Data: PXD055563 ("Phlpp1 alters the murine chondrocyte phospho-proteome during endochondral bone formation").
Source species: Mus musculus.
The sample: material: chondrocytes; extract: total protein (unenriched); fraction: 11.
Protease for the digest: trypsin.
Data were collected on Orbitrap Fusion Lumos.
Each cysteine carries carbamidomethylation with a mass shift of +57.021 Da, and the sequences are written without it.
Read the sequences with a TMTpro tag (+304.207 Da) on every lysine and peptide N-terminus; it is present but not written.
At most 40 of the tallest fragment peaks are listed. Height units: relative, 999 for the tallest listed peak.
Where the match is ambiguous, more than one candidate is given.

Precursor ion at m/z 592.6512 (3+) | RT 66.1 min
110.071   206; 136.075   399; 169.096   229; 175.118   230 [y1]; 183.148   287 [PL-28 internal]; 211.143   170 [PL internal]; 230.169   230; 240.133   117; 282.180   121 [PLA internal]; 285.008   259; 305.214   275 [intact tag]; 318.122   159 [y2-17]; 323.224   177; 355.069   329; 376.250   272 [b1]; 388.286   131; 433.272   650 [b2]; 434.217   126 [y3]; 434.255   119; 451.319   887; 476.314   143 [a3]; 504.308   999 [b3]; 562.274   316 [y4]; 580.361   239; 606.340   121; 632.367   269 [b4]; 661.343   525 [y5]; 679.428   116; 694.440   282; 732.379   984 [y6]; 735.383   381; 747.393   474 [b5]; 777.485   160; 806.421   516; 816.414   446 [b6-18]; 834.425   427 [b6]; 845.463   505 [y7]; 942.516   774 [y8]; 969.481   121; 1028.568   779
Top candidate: AGAQDSPLAVQVCR (0.99)
Calculated monoisotopic mass: 1774.9321 Da
Precursor error: -0.2 ppm
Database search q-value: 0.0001
Species: Mus musculus
Measured neutral mass: 1774.932 Da